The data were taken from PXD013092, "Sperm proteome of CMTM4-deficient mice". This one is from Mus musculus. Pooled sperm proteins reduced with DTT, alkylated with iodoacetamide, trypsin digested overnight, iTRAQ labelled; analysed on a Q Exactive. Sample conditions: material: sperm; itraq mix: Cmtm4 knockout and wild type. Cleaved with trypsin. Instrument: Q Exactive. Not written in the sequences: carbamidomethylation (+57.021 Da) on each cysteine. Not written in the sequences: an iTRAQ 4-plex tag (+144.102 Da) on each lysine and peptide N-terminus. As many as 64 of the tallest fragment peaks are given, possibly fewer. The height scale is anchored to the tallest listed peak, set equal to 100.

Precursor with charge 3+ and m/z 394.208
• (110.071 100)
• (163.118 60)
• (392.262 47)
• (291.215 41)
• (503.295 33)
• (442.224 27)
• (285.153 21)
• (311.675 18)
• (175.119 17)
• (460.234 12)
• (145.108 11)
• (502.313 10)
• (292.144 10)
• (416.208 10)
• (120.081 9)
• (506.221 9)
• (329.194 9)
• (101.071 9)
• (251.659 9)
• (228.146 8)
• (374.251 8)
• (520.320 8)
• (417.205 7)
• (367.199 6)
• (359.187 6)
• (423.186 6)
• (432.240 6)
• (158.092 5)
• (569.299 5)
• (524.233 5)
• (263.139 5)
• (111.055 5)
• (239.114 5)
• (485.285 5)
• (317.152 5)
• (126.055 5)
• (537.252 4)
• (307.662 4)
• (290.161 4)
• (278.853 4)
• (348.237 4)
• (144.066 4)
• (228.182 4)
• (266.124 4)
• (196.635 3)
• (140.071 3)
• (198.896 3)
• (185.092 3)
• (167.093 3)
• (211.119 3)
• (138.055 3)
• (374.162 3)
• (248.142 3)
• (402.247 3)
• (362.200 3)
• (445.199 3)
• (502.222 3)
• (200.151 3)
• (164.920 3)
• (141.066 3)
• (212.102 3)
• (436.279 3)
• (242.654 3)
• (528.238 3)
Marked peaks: 291.215: y1 +K; 392.262: y2 +T; 196.635: y2(2+); 520.320: y3 +Q; 329.194: y4(2+) +H; 292.144: b1 +M(ox); 423.186: b2 +M; 524.233: b3 +T; 374.251: y2-H2O; 502.313: y3-H2O; 503.295: y3-NH3; 251.659: y3-H2O(2+); 359.187: b2-CH4SO; 460.234: b3-CH4SO; 506.221: b3-H2O; 211.119: internal TH-CO; 239.114: internal TH; 266.124: internal HQ; 101.071: immonium Q; 110.071: immonium H; 145.108: cleaved tag
Potential peptides: {"M(ox)MTHQTK": 0.95}
Modifications: oxidation on M1
Calculated monoisotopic mass: 1179.5984 Da
Bond coverage: 6 of 6
Order taken from the database: none